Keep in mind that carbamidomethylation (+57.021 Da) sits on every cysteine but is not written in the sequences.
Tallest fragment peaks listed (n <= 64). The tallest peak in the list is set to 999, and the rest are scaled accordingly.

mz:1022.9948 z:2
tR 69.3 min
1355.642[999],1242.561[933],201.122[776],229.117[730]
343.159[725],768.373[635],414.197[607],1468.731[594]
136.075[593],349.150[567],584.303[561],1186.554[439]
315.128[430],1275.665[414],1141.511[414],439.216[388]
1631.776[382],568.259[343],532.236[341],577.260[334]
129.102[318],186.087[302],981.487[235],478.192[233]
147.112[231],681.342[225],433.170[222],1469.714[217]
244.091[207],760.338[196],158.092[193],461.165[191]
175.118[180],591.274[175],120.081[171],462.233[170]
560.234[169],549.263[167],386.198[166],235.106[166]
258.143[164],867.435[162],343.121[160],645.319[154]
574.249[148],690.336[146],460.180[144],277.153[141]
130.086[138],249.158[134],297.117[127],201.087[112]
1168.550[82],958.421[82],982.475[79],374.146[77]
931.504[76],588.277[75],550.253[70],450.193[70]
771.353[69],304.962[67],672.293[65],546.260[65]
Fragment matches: y1 at 147.112 | y3 at 439.216 | y4 at 568.259 | y5 at 681.342 | y6 at 768.373 | y7 at 867.435 | y8 at 981.487 | y9 at 1141.511 | y10 at 1242.561 | y11 at 1355.642 | y12 at 1468.731 | y13 at 1631.776 | b2 at 229.117 | b3 at 343.159 | b4 at 414.197 | b5 at 577.260 | b6 at 690.336 | y1-H2O at 129.102 | y1-NH3 at 130.086 | y2-H2O at 258.143 | y4-H2O at 550.253 | b5-NH3 at 560.234 | a2 at 201.122 | a4 at 386.198 | a5 at 549.263 | internal NA-CO at 158.092 | internal NA at 186.087 | internal AY at 235.106 | internal EN at 244.091 | internal YI-CO at 249.158 | internal YI at 277.153 | internal ENA-H2O at 297.117 | internal ENA at 315.128 | internal NAY at 349.150 | internal CNV at 374.146 | internal NAYI at 462.233 | internal ENAY at 478.192 | imm. Y at 136.075
Best candidate: VENAYILTCNVSLEYEK
Match confidence: firm, 99%
Mass error: -3.5 ppm | Cleavages seen: 14 of 16 | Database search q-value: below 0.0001 | Source protein: T-complex protein 1 subunit zeta (Cct6a, P80317) | Position in protein: 225-241 | Species: Mus musculus | Order not shown by the fragments: V1-E2, Y15-E16

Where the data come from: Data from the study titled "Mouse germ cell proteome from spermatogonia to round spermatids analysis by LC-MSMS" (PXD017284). Species: Mus musculus. Conditions of this sample: material: male germ cells; fraction: fraction 1. For digestion, trypsin was used. MS/MS on Q Exactive HF, fragmentation by HCD.